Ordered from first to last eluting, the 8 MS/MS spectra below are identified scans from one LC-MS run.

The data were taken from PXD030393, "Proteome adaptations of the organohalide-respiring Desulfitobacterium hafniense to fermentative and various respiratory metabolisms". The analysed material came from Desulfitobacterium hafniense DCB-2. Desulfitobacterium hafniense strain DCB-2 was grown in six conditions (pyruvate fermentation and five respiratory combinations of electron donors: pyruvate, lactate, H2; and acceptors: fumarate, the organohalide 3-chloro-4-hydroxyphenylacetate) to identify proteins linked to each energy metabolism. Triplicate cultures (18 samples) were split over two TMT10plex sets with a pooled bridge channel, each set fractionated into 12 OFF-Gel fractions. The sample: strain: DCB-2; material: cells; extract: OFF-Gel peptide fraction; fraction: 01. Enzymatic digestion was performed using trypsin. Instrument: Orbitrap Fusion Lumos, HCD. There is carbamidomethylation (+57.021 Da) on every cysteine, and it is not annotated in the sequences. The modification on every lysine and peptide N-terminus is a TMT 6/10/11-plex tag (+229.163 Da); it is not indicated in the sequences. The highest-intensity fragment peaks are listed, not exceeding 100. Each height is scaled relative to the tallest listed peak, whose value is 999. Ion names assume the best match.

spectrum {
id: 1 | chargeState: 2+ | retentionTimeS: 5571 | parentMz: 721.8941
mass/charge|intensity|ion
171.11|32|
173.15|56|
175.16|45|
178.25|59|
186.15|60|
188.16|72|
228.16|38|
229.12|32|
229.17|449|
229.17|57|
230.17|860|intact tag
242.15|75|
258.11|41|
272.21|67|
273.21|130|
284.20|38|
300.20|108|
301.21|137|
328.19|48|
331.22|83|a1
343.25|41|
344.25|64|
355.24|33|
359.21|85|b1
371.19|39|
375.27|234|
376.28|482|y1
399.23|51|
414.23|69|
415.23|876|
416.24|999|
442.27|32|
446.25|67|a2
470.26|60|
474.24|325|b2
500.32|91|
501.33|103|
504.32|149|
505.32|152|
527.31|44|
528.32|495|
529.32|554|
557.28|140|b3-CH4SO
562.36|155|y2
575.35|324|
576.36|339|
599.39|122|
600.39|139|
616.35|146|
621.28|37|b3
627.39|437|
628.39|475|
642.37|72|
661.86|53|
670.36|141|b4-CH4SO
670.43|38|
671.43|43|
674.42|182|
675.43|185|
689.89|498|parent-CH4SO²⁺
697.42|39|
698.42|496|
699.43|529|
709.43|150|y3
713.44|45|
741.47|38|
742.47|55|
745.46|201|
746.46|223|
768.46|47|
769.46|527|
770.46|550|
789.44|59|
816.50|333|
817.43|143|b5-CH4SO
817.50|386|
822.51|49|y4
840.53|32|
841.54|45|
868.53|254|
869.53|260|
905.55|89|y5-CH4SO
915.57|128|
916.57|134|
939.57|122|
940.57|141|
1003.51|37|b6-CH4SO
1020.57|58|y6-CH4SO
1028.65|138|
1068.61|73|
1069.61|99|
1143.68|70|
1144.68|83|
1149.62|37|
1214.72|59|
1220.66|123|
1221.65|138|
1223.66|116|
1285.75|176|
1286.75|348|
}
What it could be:
1. EDM[+15.9949]IFWK | 90%
Modifications: oxidation on M3; Formula: C62[13C]8H105N11[15N]2O17S; Mass error: +3.8 ppm; Explained intensity: 19%; Organism: Desulfitobacterium hafniense

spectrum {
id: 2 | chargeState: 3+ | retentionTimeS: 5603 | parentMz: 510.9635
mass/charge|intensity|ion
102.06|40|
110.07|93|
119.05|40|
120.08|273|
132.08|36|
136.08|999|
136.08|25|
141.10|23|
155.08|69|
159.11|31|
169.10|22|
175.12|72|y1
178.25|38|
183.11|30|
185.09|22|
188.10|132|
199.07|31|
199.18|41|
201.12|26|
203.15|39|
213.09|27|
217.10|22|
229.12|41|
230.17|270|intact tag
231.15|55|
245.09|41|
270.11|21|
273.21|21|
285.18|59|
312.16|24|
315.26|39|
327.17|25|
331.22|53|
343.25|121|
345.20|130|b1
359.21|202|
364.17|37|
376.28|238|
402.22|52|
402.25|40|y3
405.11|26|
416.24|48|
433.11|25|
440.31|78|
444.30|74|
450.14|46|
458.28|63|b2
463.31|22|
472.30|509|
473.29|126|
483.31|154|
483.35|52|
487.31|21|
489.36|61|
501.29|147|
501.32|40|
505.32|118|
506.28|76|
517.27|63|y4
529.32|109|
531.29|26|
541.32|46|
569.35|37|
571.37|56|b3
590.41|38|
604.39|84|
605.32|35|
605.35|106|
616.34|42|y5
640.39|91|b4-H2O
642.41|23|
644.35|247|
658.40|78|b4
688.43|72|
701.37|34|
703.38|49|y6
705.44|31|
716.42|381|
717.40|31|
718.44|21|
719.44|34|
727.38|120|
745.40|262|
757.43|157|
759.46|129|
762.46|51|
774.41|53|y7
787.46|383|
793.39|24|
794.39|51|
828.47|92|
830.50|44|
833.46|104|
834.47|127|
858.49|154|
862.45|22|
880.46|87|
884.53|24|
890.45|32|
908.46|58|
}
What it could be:
1. DIISVASVDINR | 90%
Modifications: only the fixed ones; Formula: C63[13C]4H116N17[15N]O22; Mass error: +4.6 ppm; Explained intensity: 11%; Organism: Desulfitobacterium hafniense
Probably co-isolated: ELGLDAVVEK/3 at m/z 510.98, with y1 376.28, b2 472.30, y2 505.32, b3 529.32, y3 604.39, b4 642.41, b5 757.43, b6 828.47

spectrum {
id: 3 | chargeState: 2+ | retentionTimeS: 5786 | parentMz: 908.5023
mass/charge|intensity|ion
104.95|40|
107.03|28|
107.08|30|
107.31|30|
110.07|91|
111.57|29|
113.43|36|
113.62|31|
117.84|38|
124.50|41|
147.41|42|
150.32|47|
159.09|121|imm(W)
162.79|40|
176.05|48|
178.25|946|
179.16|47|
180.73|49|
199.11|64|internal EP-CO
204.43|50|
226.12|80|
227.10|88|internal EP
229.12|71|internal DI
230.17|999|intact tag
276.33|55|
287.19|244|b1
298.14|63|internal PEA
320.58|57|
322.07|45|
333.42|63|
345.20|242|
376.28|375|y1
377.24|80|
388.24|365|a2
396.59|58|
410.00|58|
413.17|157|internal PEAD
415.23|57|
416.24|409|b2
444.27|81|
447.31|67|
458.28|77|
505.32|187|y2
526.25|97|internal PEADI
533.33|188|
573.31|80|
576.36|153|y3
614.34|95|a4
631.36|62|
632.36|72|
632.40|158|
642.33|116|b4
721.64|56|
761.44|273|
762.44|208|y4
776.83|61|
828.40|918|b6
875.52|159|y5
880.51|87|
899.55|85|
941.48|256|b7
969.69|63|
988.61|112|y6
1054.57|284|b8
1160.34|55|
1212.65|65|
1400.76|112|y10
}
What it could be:
1. GEPEADILWAEK | 99%
Modifications: only the fixed ones; Formula: C77[13C]8H132N16[15N]2O25; Mass error: +4.4 ppm; Explained intensity: 59%; Organism: Desulfitobacterium hafniense

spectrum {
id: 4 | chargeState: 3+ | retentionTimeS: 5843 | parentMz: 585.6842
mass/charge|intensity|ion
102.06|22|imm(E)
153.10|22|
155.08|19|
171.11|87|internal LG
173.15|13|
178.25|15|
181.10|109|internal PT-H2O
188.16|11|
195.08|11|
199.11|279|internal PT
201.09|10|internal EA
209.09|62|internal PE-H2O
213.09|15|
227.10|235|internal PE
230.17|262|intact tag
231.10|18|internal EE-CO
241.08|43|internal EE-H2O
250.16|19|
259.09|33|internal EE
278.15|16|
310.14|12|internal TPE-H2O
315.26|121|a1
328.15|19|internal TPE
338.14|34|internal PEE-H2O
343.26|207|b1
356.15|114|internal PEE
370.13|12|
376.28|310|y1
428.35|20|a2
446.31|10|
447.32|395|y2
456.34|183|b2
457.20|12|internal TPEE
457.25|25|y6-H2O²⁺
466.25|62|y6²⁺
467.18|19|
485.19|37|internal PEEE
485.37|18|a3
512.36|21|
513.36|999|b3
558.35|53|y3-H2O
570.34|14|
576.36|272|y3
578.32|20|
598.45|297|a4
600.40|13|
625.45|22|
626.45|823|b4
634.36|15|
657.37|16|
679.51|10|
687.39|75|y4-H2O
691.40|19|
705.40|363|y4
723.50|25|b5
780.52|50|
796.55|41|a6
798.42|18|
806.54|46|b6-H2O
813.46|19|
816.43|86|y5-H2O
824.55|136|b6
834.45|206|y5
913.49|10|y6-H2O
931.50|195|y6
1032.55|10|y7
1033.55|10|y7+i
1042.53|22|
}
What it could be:
1. ILGIPTPEEEAK | 99%
Modifications: only the fixed ones; Formula: C74[13C]8H137N15[15N]2O24; Mass error: +4.3 ppm; Explained intensity: 94%; Organism: Desulfitobacterium hafniense

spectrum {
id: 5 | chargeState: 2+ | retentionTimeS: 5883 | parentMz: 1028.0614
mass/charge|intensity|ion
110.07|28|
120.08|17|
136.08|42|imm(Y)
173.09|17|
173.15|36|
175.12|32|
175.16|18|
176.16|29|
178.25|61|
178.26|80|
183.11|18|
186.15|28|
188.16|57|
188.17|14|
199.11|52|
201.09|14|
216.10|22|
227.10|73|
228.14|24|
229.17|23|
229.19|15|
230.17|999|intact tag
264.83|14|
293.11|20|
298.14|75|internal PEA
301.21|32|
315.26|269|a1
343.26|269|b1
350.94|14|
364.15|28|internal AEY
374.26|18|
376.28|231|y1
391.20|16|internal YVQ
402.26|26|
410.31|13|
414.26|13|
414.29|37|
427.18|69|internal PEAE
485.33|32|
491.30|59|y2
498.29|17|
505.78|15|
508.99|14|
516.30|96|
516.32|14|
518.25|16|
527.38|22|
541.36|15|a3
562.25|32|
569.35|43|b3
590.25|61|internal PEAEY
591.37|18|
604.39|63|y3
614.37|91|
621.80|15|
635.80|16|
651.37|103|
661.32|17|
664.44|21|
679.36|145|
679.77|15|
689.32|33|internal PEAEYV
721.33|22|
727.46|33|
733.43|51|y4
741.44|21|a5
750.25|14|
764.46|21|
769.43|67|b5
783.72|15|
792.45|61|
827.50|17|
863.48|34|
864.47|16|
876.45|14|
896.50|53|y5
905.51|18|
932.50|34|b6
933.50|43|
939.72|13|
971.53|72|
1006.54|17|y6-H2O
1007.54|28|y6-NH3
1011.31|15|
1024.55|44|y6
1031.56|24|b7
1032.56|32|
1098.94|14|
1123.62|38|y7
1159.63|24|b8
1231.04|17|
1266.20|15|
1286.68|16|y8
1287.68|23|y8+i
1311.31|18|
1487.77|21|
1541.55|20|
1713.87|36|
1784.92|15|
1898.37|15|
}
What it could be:
1. IPEAEYVQYEIDK | 99%
Modifications: only the fixed ones; Formula: C89[13C]8H149N17[15N]2O29; Mass error: +5.1 ppm; Explained intensity: 56%; Organism: Desulfitobacterium hafniense

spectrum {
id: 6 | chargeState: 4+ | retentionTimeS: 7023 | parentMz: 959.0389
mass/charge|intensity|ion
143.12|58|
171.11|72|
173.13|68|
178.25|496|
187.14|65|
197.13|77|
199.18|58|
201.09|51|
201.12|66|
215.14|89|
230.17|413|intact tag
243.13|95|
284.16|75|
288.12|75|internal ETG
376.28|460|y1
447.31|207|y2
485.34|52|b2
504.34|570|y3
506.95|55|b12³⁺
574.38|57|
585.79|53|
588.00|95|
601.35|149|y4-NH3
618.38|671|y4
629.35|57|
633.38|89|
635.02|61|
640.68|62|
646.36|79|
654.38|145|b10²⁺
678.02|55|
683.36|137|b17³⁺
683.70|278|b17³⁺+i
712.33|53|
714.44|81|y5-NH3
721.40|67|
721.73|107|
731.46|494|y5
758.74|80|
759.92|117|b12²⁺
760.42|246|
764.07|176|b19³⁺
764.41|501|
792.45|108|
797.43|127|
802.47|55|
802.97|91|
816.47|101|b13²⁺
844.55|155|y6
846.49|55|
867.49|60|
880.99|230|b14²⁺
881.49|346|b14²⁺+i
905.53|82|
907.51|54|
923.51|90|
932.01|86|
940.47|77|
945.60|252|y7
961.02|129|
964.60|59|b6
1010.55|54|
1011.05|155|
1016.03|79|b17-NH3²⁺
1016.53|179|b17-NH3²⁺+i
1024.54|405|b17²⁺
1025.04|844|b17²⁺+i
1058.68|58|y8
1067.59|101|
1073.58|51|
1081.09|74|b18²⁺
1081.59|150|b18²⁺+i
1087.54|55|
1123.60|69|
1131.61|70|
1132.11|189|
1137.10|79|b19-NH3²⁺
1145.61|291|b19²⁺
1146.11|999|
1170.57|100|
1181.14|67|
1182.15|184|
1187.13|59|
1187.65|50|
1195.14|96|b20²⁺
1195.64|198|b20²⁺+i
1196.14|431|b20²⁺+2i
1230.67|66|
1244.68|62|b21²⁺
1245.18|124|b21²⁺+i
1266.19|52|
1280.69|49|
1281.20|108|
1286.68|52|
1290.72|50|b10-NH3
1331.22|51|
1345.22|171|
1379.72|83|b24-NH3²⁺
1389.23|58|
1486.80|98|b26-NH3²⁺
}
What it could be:
1. VRPRPEGATNPNLETGEIEVVAESLTILNGAK | 99%
Modifications: only the fixed ones; Formula: C161[13C]8H284N44[15N]2O54; Mass error: +4.3 ppm; Explained intensity: 56%; Organism: Desulfitobacterium hafniense

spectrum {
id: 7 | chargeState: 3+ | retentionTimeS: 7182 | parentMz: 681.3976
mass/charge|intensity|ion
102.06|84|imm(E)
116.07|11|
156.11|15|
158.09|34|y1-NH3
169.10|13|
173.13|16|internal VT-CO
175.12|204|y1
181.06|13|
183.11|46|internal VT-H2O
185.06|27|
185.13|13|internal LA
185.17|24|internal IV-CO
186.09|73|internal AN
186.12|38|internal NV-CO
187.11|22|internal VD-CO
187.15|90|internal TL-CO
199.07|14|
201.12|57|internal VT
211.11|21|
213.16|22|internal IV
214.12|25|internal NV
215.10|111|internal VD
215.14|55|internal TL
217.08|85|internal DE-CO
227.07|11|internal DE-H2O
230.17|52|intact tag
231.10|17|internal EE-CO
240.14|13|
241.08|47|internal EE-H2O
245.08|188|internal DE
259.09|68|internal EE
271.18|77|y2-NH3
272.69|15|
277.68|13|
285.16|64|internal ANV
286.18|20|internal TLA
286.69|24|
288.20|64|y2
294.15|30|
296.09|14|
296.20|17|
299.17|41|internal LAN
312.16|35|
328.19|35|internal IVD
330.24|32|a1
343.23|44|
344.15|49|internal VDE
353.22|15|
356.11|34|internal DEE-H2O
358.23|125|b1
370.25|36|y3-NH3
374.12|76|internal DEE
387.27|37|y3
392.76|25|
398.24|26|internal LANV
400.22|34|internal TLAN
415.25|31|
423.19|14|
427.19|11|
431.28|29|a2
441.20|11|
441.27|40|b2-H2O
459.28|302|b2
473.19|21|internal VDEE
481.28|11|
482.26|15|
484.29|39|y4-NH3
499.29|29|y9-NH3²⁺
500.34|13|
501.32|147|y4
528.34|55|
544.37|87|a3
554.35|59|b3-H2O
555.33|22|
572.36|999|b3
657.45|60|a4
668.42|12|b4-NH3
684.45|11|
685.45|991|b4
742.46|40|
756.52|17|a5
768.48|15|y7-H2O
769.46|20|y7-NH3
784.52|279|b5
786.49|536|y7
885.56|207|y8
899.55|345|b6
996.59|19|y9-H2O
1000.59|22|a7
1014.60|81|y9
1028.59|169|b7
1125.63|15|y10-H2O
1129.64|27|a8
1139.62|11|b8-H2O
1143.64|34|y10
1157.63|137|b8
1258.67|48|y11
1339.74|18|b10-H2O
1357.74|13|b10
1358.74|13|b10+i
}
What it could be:
1. QTLIVDEEVTLANVLR | 98%
Modifications: only the fixed ones; Formula: C87[13C]4H157N22[15N]O29; Mass error: +4.3 ppm; Explained intensity: 92%; Organism: Desulfitobacterium hafniense

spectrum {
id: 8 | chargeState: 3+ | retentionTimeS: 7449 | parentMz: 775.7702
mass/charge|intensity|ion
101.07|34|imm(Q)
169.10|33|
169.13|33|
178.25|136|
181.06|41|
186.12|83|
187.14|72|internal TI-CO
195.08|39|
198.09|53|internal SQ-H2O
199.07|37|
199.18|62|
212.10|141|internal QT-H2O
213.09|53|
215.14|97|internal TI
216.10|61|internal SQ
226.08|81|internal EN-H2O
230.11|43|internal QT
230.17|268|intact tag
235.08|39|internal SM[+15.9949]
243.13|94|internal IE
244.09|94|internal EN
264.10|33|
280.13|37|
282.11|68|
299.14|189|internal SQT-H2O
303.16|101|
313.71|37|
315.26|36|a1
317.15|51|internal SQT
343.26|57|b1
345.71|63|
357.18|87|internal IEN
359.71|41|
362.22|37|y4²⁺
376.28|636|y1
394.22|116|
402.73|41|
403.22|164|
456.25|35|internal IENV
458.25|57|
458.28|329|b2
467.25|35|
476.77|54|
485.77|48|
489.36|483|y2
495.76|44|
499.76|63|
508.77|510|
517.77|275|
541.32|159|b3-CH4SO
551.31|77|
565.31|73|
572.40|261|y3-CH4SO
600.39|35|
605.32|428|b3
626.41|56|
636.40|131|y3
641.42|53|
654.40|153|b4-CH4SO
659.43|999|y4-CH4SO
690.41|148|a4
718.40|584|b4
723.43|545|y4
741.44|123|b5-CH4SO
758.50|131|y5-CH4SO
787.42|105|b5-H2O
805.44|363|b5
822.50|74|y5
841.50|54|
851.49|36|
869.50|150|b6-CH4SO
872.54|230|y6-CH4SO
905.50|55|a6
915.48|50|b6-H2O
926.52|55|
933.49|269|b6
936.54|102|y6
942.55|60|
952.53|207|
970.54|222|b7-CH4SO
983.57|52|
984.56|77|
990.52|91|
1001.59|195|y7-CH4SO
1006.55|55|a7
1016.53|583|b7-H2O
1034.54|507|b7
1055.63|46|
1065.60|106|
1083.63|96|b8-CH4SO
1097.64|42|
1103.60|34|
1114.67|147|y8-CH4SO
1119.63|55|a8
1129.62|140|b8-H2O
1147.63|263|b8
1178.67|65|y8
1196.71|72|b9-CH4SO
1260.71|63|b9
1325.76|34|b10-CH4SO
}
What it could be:
1. LDM[+15.9949]ISQTIIENVSM[+15.9949]LK | 99%
Modifications: oxidation on M3 and oxidation on M14; Formula: C95[13C]8H179N21[15N]2O32S2; Mass error: +6.5 ppm; Explained intensity: 75%; Organism: Desulfitobacterium hafniense